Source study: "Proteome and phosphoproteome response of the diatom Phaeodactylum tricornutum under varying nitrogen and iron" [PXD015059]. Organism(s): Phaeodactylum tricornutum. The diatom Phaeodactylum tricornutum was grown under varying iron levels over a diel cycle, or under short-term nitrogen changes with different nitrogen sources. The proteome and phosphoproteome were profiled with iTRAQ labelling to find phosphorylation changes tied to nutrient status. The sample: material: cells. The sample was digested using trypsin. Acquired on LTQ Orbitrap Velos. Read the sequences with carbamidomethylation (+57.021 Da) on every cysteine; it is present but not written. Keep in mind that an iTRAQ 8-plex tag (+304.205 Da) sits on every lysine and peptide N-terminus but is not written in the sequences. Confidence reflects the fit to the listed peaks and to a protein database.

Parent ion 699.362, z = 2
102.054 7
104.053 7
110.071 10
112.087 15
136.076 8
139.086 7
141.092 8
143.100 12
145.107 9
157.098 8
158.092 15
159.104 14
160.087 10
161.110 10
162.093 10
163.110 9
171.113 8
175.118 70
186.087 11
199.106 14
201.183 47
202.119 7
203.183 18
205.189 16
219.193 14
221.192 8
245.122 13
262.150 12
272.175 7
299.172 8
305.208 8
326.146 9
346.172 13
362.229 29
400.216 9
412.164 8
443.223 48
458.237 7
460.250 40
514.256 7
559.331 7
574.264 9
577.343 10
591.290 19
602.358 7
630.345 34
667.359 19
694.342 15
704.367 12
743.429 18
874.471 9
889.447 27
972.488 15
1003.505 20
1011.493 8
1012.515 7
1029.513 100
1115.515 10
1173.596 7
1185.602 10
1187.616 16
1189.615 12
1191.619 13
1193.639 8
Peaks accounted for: 175.118 (y1), 443.223 (y4-NH3), 460.250 (y4), 630.345 (b4-CH4SO), 362.229 (b1), 889.447 (y8), 667.359 (precursor-CH4SO++), 591.290 (y5), 743.429 (b5-CH4SO), 694.342 (b4), 112.087 (imm. R-NH3), 972.488 (y9-CH4SO), 158.092 (y1-NH3), 245.122 (y2-NH3), 346.172 (y3-NH3), 262.150 (y2), 704.367 (y6), 874.471 (b6-CH4SO), 574.264 (y5-NH3), 305.208 (cleaved tag), 104.053 (imm. M)
Shortlist:
* GM[Oxidation]GQIMPTSR (almost certain, 99%)
PTMs: oxidation on M2
Calculated mass: 1396.7110 Da
Matched intensity: 45%
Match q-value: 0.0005
Protein's organism: Phaeodactylum tricornutum
Order not fixed by the main ion series: G3-Q4, P7-T8